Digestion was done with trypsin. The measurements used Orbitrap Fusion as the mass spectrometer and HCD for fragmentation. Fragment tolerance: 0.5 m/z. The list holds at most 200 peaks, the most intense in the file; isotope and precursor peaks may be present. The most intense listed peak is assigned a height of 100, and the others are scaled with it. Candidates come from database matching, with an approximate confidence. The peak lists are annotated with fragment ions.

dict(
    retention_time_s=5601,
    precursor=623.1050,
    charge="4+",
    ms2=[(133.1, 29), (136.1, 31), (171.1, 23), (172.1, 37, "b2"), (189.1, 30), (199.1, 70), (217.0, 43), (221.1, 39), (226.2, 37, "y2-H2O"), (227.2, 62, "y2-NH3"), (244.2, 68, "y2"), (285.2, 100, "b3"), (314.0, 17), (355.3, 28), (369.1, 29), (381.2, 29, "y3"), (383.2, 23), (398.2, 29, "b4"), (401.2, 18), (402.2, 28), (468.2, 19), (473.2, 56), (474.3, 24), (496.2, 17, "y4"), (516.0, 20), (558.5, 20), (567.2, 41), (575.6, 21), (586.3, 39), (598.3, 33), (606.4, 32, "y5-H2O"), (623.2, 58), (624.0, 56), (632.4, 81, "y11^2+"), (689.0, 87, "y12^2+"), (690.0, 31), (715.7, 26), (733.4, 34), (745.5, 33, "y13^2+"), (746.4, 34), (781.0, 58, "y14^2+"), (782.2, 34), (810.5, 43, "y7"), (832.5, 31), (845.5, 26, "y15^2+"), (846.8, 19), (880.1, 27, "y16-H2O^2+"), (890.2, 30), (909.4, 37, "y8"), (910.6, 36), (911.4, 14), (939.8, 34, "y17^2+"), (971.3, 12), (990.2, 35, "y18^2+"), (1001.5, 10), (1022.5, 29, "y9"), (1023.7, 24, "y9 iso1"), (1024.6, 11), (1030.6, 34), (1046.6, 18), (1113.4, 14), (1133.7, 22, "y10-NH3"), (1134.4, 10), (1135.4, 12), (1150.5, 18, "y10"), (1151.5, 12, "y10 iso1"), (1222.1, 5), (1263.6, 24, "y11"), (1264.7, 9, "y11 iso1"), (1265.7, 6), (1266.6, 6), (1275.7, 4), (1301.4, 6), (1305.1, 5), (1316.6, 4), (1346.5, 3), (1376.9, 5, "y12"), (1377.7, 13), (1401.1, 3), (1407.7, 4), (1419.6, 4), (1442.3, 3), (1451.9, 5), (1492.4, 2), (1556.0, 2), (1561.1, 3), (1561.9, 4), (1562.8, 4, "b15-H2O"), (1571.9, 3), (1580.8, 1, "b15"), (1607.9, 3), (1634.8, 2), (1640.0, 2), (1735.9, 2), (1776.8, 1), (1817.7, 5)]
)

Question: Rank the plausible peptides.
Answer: NGIIITTSEAILLQLVADKDHPK (confidence 99%)

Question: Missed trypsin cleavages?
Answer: 1, C-terminal to K19.